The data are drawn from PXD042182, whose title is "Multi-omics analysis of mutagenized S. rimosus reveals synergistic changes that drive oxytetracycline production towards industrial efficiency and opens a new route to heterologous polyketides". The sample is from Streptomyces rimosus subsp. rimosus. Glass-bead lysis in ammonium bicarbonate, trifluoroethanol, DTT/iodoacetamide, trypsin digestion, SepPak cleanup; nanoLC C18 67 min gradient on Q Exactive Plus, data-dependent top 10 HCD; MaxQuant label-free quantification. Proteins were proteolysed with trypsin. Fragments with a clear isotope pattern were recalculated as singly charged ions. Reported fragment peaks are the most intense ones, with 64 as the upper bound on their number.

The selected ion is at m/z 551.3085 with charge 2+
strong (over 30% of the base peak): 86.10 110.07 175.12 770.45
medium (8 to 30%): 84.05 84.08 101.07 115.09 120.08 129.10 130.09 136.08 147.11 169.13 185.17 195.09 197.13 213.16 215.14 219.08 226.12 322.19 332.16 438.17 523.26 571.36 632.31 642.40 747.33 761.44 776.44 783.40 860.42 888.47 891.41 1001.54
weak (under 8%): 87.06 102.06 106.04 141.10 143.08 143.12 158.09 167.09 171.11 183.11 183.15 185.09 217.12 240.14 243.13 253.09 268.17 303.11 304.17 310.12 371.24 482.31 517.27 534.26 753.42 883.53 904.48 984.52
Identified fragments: 175.12: y(1)+ +R, 371.24: y(3)+ +PV, 571.36: y(5)+ +TV, 642.40: y(6)+ +A, 770.45: y(7)+ +Q, 883.53: y(8)+ +I, 219.08: b(2)+ +M(+15.99)A, 332.16: b(3)+ +I, 632.31: b(6)+ +QAT, 158.09: y(1)-NH3+, 753.42: y(7)-NH3+, 268.17: b(3)-CH4SO+, 304.17: a(3)+, 84.05: imm. Q-NH3, 86.10: imm. L/I, 101.07: imm. Q
Peptide: M(+15.99)AIQATVPVR
Match probability: 99%
Chemical formula: C47H84N14O14S
Calculated mass: 1100.6012 Da
Intensity explained: 36%
Bonds covered: 7 of 9
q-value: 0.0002
From protein: NAD-dependent malic enzyme (SRIMR7_13035, A0ABY3YYS3)
Protein positions: 50-59
Organism: Streptomyces rimosus
Stretches of unproven order: M1-A2, P8-V9